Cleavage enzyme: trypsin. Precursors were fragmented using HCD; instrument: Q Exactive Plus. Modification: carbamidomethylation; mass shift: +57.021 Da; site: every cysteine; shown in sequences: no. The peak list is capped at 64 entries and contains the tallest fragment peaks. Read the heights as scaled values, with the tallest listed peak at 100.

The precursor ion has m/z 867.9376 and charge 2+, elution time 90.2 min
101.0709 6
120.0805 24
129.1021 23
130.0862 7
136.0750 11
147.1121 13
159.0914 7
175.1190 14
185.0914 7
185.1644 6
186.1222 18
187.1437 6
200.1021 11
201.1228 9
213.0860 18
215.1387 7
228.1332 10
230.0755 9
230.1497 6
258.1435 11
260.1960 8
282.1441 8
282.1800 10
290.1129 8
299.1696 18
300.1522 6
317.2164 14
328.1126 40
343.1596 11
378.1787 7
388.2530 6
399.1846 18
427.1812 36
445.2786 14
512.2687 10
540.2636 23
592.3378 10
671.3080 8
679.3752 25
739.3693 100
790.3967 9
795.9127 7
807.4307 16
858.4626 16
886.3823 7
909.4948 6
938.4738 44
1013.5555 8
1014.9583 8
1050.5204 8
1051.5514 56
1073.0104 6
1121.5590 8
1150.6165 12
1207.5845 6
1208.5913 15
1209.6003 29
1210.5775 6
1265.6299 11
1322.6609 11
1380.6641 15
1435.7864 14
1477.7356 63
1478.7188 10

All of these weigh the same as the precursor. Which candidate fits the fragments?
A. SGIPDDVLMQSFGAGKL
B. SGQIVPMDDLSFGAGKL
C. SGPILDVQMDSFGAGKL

A fits best. The counts of b and y ions that match are 15 for A, 7 for B and 8 for C.

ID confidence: confident
Annotation: imm. Q 101.0709, imm. F 120.0805, internal PD-CO 185.0914, internal GK 186.1222, internal PD 213.0860, a3 230.1497, b3 258.1435, y2 260.1960, y3 317.2164, internal PDD 328.1126, y4 388.2530, internal PDDV 427.1812, y5 445.2786, internal PDDVL 540.2636, y6 592.3378, internal PDDVLM 671.3080, y7 679.3752, y14++ 739.3693, y8-NH3 790.3967, y15++ 795.9127, y8 807.4307, y9 938.4738, y10 1051.5514, y11 1150.6165, y13 1380.6641, y14 1477.7356